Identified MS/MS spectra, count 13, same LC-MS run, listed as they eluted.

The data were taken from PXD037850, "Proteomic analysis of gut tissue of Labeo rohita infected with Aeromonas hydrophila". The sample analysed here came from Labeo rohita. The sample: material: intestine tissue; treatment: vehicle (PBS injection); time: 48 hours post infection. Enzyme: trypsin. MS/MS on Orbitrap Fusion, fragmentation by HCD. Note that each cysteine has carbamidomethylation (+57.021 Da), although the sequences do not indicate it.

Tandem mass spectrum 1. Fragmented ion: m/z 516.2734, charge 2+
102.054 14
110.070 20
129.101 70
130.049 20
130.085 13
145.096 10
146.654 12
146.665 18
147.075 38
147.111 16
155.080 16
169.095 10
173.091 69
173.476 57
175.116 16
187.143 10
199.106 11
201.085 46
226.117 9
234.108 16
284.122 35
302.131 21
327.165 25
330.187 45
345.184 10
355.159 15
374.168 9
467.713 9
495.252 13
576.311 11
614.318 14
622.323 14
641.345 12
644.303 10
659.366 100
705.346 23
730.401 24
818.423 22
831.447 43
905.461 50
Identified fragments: imm E (102.05) | y1-H2O (129.10) | y1-NH3 (130.09) | y1 (147.11) | int AP (169.10) | a2 (173.09) | int PT (199.11) | b2 (201.09) | b3-H2O (284.12) | b3 (302.13) | y7^2 (330.19) | b4-H2O (355.16) | y7 (659.37) | y8 (730.40) | y9 (831.45)
Peptide candidates:
  AETAPTAAATK: good, 90%
Observed mass: 1030.532 Da

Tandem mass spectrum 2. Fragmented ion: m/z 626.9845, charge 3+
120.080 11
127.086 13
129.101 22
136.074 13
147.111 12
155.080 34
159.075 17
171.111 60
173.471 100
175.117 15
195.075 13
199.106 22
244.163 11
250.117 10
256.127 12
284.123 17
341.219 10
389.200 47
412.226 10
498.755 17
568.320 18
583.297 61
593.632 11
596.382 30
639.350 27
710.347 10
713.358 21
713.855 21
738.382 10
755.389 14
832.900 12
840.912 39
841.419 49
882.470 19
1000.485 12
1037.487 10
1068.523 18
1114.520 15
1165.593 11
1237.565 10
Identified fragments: y1-H2O (129.10) | y1 (147.11) | a2 (171.11) | b2 (199.11) | y2 (244.16) | int PGT (256.13) | y5 (596.38) | y12^2 (713.36) | y12^2+i (713.86) | y15^2 (840.91) | y15^2+i (841.42) | y8 (1000.49) | y9 (1114.52)
Peptide candidates:
  TPPGTPTINCDEPVRPK: good, 90%
Observed mass: 1877.932 Da

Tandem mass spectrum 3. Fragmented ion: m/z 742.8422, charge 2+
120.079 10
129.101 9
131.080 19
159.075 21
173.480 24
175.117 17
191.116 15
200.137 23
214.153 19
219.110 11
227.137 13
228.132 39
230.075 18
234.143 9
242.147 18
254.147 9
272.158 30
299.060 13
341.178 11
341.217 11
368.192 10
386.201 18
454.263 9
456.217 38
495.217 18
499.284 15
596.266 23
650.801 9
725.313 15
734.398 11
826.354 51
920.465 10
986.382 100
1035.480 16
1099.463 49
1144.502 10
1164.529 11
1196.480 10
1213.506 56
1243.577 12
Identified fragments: y1-H2O (129.10) | a2 (131.08) | b2 (159.08) | int IN-CO (200.14) | int IN (228.13) | y2 (234.14) | b3-H2O (254.15) | b3 (272.16) | int INL (341.22) | b4-H2O (368.19) | b4 (386.20) | y4 (495.22) | b5 (499.28) | y5 (596.27) | y6 (725.31) | y7 (826.35) | y8 (986.38) | y9 (1099.46) | y10-NH3 (1196.48) | y10 (1213.51)
Peptide candidates:
  SAINLCTETCTSK: firm, 99%
Observed mass: 1483.670 Da

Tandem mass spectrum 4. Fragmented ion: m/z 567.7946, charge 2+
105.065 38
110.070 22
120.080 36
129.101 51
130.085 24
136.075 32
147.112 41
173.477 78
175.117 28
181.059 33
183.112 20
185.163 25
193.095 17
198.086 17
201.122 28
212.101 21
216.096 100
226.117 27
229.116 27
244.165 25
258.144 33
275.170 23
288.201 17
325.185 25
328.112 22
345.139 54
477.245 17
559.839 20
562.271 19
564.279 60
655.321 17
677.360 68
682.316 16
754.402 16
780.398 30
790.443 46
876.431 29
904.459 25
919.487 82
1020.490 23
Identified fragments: y1-H2O (129.10) | y1-NH3 (130.09) | y1 (147.11) | int LS-H2O (183.11) | b2-H2O (198.09) | int LS (201.12) | b2 (216.10) | y2-NH3 (258.14) | y2 (275.17) | b3-NH3 (328.11) | b3 (345.14) | y4 (477.25) | y5 (564.28) | y6 (677.36) | y7 (790.44) | y8 (919.49)
Peptide candidates:
  SQELLSAMQK: firm, 99%
Observed mass: 1133.575 Da

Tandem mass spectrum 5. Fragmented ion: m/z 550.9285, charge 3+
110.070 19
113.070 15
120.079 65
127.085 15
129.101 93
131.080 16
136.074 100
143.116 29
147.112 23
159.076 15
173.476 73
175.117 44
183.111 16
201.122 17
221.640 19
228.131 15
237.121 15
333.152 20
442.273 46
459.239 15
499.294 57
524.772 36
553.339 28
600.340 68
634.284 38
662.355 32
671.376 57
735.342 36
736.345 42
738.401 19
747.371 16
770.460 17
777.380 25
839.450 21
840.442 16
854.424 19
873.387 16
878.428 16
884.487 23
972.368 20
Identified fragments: imm H (110.07) | imm F (120.08) | imm Y (136.07) | y1 (175.12) | y4^2 (221.64) | b2 (228.13) | y4 (442.27) | y5 (499.29) | y6 (662.36) | y7 (777.38) | y8 (878.43)
Peptide candidates:
  QVCHTFTDYGPGLR: firm, 99%
Observed mass: 1649.764 Da

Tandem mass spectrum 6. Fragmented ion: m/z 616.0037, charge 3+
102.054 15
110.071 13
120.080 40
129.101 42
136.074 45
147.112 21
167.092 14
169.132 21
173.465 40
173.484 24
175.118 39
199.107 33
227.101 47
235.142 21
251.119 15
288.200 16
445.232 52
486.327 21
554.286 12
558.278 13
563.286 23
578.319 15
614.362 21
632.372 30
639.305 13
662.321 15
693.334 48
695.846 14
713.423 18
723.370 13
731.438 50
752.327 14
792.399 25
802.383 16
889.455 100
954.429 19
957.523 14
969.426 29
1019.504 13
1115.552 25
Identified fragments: imm E (102.05) | imm F (120.08) | y1-H2O (129.10) | y1 (147.11) | int PE-CO (199.11) | int PE (227.10) | y8^2 (445.23) | y10^2 (558.28) | b6-H2O (614.36) | b6 (632.37) | y6 (693.33) | b7-H2O (713.42) | b7 (731.44) | y7 (792.40) | y8 (889.46) | y10 (1115.55)
Peptide candidates:
  KFAALTVPEPVDTQTTK: good, 90%
Observed mass: 1844.989 Da

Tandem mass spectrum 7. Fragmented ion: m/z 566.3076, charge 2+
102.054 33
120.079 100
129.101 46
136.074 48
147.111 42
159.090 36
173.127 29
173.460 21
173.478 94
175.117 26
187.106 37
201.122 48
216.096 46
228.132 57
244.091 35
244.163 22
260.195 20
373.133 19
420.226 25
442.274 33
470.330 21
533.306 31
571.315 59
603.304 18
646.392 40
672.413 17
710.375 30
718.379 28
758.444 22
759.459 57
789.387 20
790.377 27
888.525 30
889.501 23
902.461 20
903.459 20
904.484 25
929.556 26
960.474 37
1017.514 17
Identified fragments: imm E (102.05) | y1-H2O (129.10) | y1 (147.11) | a2 (216.10) | b2 (244.09) | y2 (260.20) | b3 (373.13) | y3 (420.23) | y4 (533.31) | y5 (646.39) | y7 (888.53)
Peptide candidates:
  NEEILLCLK: firm, 99%
Observed mass: 1130.601 Da

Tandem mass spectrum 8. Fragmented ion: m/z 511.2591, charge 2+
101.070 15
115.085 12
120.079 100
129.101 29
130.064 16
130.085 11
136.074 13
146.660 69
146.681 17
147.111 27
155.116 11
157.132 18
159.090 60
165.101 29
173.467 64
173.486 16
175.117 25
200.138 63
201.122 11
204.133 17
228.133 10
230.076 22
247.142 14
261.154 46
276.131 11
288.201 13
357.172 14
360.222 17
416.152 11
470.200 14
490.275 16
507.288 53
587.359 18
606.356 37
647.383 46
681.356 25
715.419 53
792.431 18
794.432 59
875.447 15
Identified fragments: imm F (120.08) | y1-H2O (129.10) | y1-NH3 (130.09) | y1 (147.11) | imm W (159.09) | y2 (204.13) | b2 (230.08) | y3 (261.15) | y4 (360.22) | b3 (416.15) | y5 (507.29) | y6 (606.36) | y7 (792.43)
Peptide candidates:
  DNWVFVGGK: firm, 99%
Observed mass: 1020.504 Da

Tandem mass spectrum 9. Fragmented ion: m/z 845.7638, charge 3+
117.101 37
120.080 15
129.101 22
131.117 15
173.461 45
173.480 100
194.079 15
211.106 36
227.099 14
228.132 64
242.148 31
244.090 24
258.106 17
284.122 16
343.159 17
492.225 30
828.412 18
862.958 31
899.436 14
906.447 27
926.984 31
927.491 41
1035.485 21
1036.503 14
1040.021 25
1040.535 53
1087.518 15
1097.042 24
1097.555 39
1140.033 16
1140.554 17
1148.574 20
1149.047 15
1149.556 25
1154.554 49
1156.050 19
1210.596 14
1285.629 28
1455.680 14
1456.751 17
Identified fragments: imm F (120.08) | y1-H2O (129.10) | b2-NH3 (211.11) | b2 (228.13) | int EGA (258.11) | int GPE (284.12) | b3 (343.16) | y4 (492.23) | y16^2 (862.96) | y8 (906.45) | y18^2 (926.98) | y18^2+i (927.49) | y9 (1035.49) | y20^2 (1040.02) | y22^2 (1097.04) | y10 (1148.57) | y23^2 (1154.55) | y11 (1285.63)
Peptide candidates:
  VQDGGPEGAGVLGIHLEGPFISEEK: good, 90%
Observed mass: 2534.270 Da

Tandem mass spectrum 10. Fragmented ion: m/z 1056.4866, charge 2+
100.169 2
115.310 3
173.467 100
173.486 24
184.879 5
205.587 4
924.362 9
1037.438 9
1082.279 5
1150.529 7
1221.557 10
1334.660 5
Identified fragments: y8 (924.36) | y9 (1037.44) | y10 (1150.53) | y11 (1221.56) | y12 (1334.66)
Peptide candidates:
  EYIEENLALLEAGCSNMR: good, 90%
Observed mass: 2110.959 Da

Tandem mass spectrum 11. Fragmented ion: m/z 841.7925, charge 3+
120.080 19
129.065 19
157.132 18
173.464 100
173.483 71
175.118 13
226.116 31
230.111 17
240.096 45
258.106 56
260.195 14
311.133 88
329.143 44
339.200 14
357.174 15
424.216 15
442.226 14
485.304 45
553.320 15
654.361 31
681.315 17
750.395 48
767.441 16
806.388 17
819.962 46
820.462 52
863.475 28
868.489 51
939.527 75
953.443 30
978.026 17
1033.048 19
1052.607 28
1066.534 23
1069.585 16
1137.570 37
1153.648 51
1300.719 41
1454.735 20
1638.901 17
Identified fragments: imm F (120.08) | y1 (175.12) | int PQ (226.12) | a2 (230.11) | b2-H2O (240.10) | b2 (258.11) | b3-H2O (311.13) | b3 (329.14) | int PQL (339.20) | int QEV (357.17) | b4-H2O (424.22) | b4 (442.23) | y5 (553.32) | y6 (654.36) | b6-H2O (681.32) | y7 (767.44) | y15^2 (819.96) | y15^2+i (820.46) | y16^2 (863.48) | y8 (868.49) | y9 (939.53) | y19-NH3^2 (1033.05) | y10 (1052.61) | y11 (1153.65) | y12 (1300.72) | y15 (1638.90)
Peptide candidates:
  EQALQEVSPQLFTIATLTGHAIR: firm, 99%
Observed mass: 2522.356 Da
Apparently also in the isolation window: TQGFLALFSGDTGEIK, charge 2, m/z 842.43; its peaks: y2 (260.20) | y9 (953.44) | y10 (1066.53) | y11 (1137.57) | y14 (1454.74)

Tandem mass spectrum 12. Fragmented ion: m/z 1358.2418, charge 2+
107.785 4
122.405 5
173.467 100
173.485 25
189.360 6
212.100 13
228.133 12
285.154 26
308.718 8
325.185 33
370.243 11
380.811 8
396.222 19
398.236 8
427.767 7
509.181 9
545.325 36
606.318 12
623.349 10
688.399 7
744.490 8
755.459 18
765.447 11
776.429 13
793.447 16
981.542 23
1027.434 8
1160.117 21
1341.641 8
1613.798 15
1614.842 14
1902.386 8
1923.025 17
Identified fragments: b2 (228.13) | b3 (285.15) | int LPN (325.19) | a4 (370.24) | int QGLP (396.22) | b4 (398.24) | y5 (545.33) | y7 (755.46) | b8-NH3 (776.43) | b8 (793.45) | y9 (981.54) | y15 (1613.80) | y18 (1923.03)
Peptide candidates:
  VQGLPNIAPLVSSVEETPEPIPTTVK: good, 90%
Observed mass: 2714.469 Da

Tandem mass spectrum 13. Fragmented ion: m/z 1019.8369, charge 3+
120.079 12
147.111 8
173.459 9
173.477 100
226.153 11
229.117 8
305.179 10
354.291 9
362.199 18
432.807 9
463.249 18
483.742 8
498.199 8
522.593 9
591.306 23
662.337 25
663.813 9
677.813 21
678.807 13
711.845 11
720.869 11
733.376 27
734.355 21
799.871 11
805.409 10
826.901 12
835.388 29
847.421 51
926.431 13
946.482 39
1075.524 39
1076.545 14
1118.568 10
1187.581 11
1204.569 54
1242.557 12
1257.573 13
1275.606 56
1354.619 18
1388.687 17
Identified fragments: y1 (147.11) | int PK (226.15) | int EV (229.12) | y3 (305.18) | y4 (362.20) | y5 (463.25) | y6 (591.31) | y7 (662.34) | b12^2 (677.81) | y8 (733.38) | b13^2 (734.36) | b14^2 (799.87) | b15^2 (835.39) | y9 (847.42) | y10 (946.48) | y11 (1075.52) | y12 (1204.57) | y13-H2O (1257.57) | y13 (1275.61) | b12 (1354.62) | y14 (1388.69)
Peptide candidates:
  LPKPWSQSDADELMALAEEVNAAQTGSAK: firm, 99%
Observed mass: 3056.489 Da